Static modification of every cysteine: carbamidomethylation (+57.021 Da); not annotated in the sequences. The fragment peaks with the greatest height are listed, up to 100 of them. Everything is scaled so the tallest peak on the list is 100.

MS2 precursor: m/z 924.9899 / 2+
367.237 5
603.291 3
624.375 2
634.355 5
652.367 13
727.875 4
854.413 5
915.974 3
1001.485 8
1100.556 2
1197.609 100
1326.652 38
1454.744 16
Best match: HNNVSGARTLFEKFTK (prob. 0.60)
Fragment ions:
mz,ion
634.355,y5-18
652.367,y5
727.875,b13^2
915.974,prec-18^2
1197.609,b11
1326.652,b12
1454.744,b13

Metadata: Species: Arabidopsis thaliana. Sample conditions: material: rosette leaf, StrepTactin affinity eluate. Enzyme used for proteolysis: trypsin. Instrument used: Q Exactive.